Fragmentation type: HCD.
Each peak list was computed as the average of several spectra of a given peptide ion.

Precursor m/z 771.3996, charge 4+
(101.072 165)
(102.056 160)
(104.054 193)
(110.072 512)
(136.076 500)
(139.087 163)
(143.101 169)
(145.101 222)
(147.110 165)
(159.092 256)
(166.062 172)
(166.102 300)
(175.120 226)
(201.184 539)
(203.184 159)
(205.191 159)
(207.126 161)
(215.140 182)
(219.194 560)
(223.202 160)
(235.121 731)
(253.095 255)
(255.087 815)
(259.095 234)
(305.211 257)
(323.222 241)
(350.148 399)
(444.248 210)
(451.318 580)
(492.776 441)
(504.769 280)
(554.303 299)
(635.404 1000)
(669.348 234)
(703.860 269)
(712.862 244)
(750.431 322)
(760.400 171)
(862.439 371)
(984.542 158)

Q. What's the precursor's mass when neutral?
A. The value is 3081.569 Da, the product of (m/z − 1.00728) and 4.

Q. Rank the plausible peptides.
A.
1. (itraq8)-RTEWMVTESLADFLDPHDPSK(itraq8) | high, 99%

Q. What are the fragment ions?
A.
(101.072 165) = ?
(102.056 160) = immonium E
(104.054 193) = immonium M
(110.072 512) = immonium H
(136.076 500) = ?
(139.087 163) = ?
(143.101 169) = ?
(145.101 222) = ?
(147.110 165) = ?
(159.092 256) = immonium W
(166.062 172) = ?
(166.102 300) = ?
(175.120 226) = ?
(201.184 539) = ?
(203.184 159) = ?
(205.191 159) = ?
(207.126 161) = int PH-CO
(215.140 182) = ?
(219.194 560) = ?
(223.202 160) = ?
(235.121 731) = int PH
(253.095 255) = int HD
(255.087 815) = ?
(259.095 234) = ?
(305.211 257) = cleaved tag
(323.222 241) = ?
(350.148 399) = int DPH
(444.248 210) = y5^2
(451.318 580) = y1
(492.776 441) = y6^2
(504.769 280) = b5^2
(554.303 299) = b6^2
(635.404 1000) = y3
(669.348 234) = b8^2
(703.860 269) = b9-H2O^2
(712.862 244) = b9^2
(750.431 322) = y4
(760.400 171) = b10-H2O^2
(862.439 371) = b12^2
(984.542 158) = y6

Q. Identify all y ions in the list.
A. y1, y3, y4, y5 and y6.

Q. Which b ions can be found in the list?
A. b5, b6, b8, b9 and b12.

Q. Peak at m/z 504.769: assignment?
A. The ion b5^2 accounts for m/z 504.769: the first 5 residues (RTEWM), charge 2+.